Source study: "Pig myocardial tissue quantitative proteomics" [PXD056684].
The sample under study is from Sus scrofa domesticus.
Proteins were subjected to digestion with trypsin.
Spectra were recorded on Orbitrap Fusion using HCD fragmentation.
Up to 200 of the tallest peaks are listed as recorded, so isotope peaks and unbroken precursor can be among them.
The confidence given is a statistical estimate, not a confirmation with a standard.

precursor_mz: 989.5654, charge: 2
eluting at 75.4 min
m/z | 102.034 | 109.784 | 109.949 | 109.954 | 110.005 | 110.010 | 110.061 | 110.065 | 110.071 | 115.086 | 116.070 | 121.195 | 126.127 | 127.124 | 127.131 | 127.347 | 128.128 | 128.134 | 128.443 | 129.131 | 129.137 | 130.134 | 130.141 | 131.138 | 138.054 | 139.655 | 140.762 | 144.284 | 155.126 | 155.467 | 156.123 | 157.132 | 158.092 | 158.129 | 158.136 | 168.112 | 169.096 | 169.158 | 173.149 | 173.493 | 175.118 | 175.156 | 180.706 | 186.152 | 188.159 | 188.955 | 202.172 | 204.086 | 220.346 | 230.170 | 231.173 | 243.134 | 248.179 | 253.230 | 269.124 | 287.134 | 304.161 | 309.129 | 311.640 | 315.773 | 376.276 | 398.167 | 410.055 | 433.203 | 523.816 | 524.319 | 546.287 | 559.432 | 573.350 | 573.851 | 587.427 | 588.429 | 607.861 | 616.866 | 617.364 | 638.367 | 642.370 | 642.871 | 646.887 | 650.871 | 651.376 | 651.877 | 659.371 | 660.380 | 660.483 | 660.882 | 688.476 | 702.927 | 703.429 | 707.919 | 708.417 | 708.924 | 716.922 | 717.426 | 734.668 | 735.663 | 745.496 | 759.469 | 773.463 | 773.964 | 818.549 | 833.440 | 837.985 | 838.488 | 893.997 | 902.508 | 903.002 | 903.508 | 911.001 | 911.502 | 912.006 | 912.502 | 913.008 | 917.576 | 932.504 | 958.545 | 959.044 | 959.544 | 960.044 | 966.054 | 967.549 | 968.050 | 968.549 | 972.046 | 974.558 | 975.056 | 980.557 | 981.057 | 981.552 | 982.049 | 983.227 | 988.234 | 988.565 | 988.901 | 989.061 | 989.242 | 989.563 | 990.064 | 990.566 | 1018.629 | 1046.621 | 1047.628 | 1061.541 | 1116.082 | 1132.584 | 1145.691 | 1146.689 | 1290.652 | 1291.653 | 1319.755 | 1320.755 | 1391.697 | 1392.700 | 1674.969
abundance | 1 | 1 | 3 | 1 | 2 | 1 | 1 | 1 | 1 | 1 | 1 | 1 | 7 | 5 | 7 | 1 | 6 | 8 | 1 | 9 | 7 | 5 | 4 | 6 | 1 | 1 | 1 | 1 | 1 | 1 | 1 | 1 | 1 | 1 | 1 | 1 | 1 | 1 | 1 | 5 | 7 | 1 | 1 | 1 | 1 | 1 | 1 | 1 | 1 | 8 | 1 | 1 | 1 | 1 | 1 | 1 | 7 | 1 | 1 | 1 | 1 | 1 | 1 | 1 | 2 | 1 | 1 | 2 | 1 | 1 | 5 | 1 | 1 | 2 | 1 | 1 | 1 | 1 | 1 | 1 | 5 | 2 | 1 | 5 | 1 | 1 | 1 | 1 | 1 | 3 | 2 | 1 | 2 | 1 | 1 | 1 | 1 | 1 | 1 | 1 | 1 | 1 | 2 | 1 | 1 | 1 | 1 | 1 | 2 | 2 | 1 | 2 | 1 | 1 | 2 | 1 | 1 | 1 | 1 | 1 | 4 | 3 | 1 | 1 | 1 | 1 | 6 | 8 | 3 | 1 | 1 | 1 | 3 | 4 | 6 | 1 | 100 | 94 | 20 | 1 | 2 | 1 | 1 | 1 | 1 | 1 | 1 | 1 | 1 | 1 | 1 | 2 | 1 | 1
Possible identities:
1. [+229.1629]-K[+229.1629]TGTAEVSSILEER | 0.99
Mass error: +0.7 ppm; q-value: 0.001; Neutral mass: 1977.116 Da; Cleavage: one end was not made by the enzyme
Identified fragments:
  175.118 y1
  304.161 y2
  433.203 y3
  546.287 y4
  659.371 y5
  833.440 y7
  932.504 y8
  1061.541 y9
  1132.584 y10
  1290.652 y12
  1391.697 y13
  587.427 b1
  688.476 b2
  745.496 b3
  917.576 b5
  1046.621 b6
  1145.691 b7
  573.350 b7 2+
  616.866 b8 2+
  1319.755 b9
  660.380 b9 2+
  716.922 b10 2+
  773.463 b11 2+
  1674.969 b12
  837.985 b12 2+
  902.508 b13 2+
  158.092 y1-NH3
  287.134 y2-NH3
  607.861 b8-H2O 2+
  651.376 b9-H2O 2+
  707.919 b10-H2O 2+
  893.997 b13-NH3 2+
  559.432 a1
  660.483 a2
  1018.629 a6
  980.557 precursor-H2O 2+
  981.057 precursor-NH3 2+
  989.563 precursor 2+
  243.134 int LE
  230.170 whole tag
  126.127 reporter
  127.124 reporter
  127.131 reporter
  128.128 reporter
  128.134 reporter
  129.131 reporter
  129.137 reporter
  130.134 reporter
  130.141 reporter
  131.138 reporter
  231.173 whole tag isotope
  573.851 b7 2+ isotope
  588.429 b1 isotope
  617.364 b8 2+ isotope
  651.877 b9-H2O 2+ isotope
  660.882 b9 2+ isotope
  708.417 b10-H2O 2+ isotope
  708.924 b10-H2O 2+ 2nd isotope
  717.426 b10 2+ isotope
  773.964 b11 2+ isotope
  838.488 b12 2+ isotope
  903.002 b13 2+ isotope
  903.508 b13 2+ 2nd isotope
  981.552 precursor-NH3 2+ isotope
  982.049 precursor-NH3 2+ 2nd isotope
  990.064 precursor 2+ isotope
  990.566 precursor 2+ 2nd isotope
  1047.628 b6 isotope
  1146.689 b7 isotope
  1291.653 y12 isotope
  1320.755 b9 isotope
  1392.700 y13 isotope